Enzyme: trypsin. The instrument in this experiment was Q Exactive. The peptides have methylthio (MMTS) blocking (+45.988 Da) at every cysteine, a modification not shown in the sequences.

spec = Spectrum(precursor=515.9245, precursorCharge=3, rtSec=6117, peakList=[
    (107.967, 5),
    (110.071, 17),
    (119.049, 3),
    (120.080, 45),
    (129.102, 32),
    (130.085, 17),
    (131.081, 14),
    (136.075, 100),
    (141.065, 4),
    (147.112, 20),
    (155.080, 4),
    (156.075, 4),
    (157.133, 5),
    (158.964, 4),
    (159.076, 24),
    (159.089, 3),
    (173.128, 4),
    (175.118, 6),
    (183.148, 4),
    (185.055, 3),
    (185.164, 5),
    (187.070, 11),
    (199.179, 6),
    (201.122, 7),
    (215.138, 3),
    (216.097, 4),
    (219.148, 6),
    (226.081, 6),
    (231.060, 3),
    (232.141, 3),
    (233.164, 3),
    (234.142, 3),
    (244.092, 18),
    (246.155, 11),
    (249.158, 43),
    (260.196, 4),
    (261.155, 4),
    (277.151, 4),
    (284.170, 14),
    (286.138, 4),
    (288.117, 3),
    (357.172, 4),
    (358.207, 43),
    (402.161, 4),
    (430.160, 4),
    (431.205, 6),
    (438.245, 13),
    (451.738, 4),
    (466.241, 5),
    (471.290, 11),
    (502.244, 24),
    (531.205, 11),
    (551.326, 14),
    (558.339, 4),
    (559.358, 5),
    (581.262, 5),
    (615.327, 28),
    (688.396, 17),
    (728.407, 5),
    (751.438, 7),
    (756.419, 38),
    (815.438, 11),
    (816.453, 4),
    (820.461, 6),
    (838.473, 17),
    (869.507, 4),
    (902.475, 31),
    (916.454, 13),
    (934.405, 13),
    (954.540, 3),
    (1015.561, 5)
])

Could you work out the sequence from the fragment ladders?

The 3+ precursor ion, m/z 515.9245, has neutral mass 1544.752 Da.

With water plus a proton (19.018) as the starting point, the y ladder from the C-terminus reads:
y1 147.112: +128.094 = K
y2 284.170: +137.058 = H
y3 431.205: +147.035 = M(+15.99)
y4 502.244: +71.039 = A
y5 615.327: +113.083 = L/I
y6 728.407: +113.080 = L/I
y7 815.438: +87.031 = S
y8 902.475: +87.037 = S
y9 1015.561: +113.086 = L/I
What remains between the final y ion and the whole peptide (MH+)? 530.20 = a stretch that the mass alone does not identify

Starting from a proton (1.007), the b series reads from the N-terminus:
b2 159.076: +158.069 = a gap, perhaps A + S, or G + T
b3 288.117: +129.041 = E
b4 402.161: +114.044 = N
b5 531.205: +129.044 = E

Reading, N- to C-terminus: [158.069 Da]ENELSSLLAM(ox)HK (unresolved stretches are given as masses). Each L may be isoleucine.

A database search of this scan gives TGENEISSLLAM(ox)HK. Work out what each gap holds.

The gap of 158.069 is TG, calculated 158.069.
Peptide mass: 1544.750 Da (calculated).

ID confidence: confident
Fragment assignments:
H immonium	110.071
y1-H2O+	129.102
y1-NH3+	130.085
a2+	131.081
b2-H2O+	141.065
y1+	147.112
b2+	159.076
y2+	284.170
b3+	288.117
b4+	402.161
y3+	431.205
y4-CH4SO+	438.245
y8++	451.738
y4+	502.244
b5+	531.205
y5-CH4SO+	551.326
y5+	615.327
y6+	728.407
y7-CH4SO+	751.438
y7+	815.438
y8-CH4SO+	838.473
y8+	902.475
y9+	1015.561
Likely also present: YLDGILPNK (2+), giving y2+ 261.155, y3+ 358.207, y4+ 471.290, y7+ 756.419, y8+ 869.507